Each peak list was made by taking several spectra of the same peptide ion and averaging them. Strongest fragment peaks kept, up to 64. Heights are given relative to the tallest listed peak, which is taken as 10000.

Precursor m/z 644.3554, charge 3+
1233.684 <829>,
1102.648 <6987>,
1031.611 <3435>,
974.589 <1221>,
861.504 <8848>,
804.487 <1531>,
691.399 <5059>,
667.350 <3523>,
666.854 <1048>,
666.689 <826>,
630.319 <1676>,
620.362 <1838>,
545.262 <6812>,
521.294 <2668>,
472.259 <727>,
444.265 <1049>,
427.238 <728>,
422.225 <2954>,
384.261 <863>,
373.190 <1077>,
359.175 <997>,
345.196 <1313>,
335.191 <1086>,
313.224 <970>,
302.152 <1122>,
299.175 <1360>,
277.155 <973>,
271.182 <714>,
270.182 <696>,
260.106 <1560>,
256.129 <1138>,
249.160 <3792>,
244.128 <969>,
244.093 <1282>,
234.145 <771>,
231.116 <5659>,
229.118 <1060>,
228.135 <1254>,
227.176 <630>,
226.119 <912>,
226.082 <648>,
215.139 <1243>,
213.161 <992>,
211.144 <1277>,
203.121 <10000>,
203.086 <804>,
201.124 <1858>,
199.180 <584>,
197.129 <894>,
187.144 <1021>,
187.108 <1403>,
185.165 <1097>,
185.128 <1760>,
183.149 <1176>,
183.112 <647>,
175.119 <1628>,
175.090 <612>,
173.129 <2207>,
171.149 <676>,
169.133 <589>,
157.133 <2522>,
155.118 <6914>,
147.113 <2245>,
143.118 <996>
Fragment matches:
147.113 → y1 +K
234.145 → y2 +S
335.191 → y3 +T
422.225 → y4 +S
521.294 → y5 +V
620.362 → y6 +V
691.399 → y7 +A
804.487 → y8 +I
861.504 → y9 +G
974.589 → y10 +L
1031.611 → y11 +G
1102.648 → y12 +A
228.135 → internal GLG
270.182 → internal AVV
299.175 → internal AGLG
472.259 → internal PKVM[+15.9949]
Best hit: DELPKVM[+15.9949]AGLGIAVVSTSK
Estimated probability: 98%
PTMs: oxidation on M7
Molecular formula: C84H147N21O28S
Calculated monoisotopic mass: 1930.0445 Da
Bond coverage: 12 of 18
Protein: Small ribosomal subunit protein uS8 (rpsH, P0A7W7)

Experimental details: The sample material stems from Escherichia coli. The peptide ions were fragmented by HCD.